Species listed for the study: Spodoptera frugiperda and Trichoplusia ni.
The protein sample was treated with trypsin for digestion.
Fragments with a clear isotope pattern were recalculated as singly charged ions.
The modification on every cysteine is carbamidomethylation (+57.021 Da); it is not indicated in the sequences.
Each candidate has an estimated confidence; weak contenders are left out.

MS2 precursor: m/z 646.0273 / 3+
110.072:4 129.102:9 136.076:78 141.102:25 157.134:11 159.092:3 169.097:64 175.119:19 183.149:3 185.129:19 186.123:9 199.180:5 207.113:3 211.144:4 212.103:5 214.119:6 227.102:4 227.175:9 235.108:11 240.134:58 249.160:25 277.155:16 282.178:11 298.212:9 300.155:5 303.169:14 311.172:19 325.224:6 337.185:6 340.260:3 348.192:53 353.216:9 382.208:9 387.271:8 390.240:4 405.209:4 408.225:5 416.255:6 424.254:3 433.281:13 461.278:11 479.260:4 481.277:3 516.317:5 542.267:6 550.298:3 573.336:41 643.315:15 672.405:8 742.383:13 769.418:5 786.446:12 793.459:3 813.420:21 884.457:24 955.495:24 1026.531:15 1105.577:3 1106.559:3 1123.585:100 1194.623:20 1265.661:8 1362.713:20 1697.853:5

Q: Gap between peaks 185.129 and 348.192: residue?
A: Spacing 163.063 -> tyrosine (Y), residue mass 163.063.

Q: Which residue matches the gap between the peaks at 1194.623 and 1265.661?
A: The difference is 71.038, which corresponds to alanine (A), residue mass 71.037.

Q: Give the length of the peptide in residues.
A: Residues: 19.

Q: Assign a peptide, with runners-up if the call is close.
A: LAYILPAAPAAAAVTHTER - confident

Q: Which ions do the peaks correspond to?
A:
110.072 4 immonium H
129.102 9 ?
136.076 78 immonium Y
141.102 25 PA-CO internal
157.134 11 a2
159.092 3 ?
169.097 64 PA internal
175.119 19 y1
183.149 3 LP-CO internal
185.129 19 b2
186.123 9 ?
199.180 5 IL-CO internal
207.113 3 AY-CO internal
211.144 4 LP internal
212.103 5 ?
214.119 6 AAA internal
227.102 4 ?
227.175 9 IL internal
235.108 11 AY internal
240.134 58 PAA internal
249.160 25 YI-CO internal
277.155 16 YI internal
282.178 11 ?
298.212 9 ?
300.155 5 ?
303.169 14 ?
311.172 19 AAPA internal
325.224 6 ?
337.185 6 PAAP internal
340.260 3 ?
348.192 53 b3
353.216 9 LPAA internal
382.208 9 PAAAA internal
387.271 8 ?
390.240 4 YIL internal
405.209 4 y3
408.225 5 PAAPA internal
416.255 6 ?
424.254 3 ?
433.281 13 a4
461.278 11 b4
479.260 4 PAAPAA internal
481.277 3 PAAAAV internal
516.317 5 ?
542.267 6 y4
550.298 3 ?
573.336 41 ?
643.315 15 y5
672.405 8 ?
742.383 13 y6
769.418 5 ?
786.446 12 ?
793.459 3 ?
813.420 21 y7
884.457 24 y8
955.495 24 y9
1026.531 15 y10
1105.577 3 y11-H2O
1106.559 3 y11-NH3
1123.585 100 y11
1194.623 20 y12
1265.661 8 y13
1362.713 20 y14
1697.853 5 ?